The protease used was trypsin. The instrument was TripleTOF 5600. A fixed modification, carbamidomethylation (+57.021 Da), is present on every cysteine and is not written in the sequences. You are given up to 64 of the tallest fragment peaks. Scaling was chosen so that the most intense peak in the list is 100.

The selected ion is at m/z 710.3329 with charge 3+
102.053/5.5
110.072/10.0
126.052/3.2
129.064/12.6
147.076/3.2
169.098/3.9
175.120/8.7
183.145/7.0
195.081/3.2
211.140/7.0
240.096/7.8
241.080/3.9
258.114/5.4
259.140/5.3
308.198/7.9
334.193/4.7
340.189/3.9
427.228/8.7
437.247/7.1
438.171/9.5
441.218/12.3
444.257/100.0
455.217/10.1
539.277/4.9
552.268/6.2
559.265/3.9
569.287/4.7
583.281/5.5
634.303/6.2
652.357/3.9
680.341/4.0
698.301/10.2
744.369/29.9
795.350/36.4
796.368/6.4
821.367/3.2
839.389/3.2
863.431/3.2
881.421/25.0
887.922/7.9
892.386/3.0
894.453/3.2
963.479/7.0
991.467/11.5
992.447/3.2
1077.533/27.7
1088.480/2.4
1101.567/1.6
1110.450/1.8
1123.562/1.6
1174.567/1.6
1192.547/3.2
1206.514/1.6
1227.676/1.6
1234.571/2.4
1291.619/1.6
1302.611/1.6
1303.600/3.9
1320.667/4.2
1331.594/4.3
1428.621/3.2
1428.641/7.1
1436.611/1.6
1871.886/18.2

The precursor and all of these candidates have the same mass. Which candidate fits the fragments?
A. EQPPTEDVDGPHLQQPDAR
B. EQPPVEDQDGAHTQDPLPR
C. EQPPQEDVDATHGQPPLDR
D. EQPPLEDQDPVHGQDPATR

Answer: D, EQPPLEDQDPVHGQDPATR.

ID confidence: high
Interpreted peaks: [(110.072, "imm H"), (169.098, "int. PA"), (175.120, "y1+"), (240.096, "b2-H2O+"), (241.080, "b2-NH3+"), (258.114, "b2+"), (259.140, "y2-NH3+"), (308.198, "int. PPL"), (340.189, "int. PLE"), (427.228, "y4-NH3+"), (438.171, "int. HGQD"), (441.218, "y8++"), (444.257, "y4+"), (455.217, "int. PLED"), (539.277, "y10++"), (552.268, "int. PPLED"), (698.301, "int. PLEDQD"), (744.369, "y7+"), (839.389, "y15++"), (881.421, "y8+"), (887.922, "y16++"), (963.479, "y9-NH3+"), (991.467, "y18-H2O++"), (1077.533, "y10+"), (1174.567, "y11-H2O+"), (1192.547, "y11+"), (1302.611, "y12-H2O+"), (1303.600, "y12-NH3+"), (1871.886, "y17+")]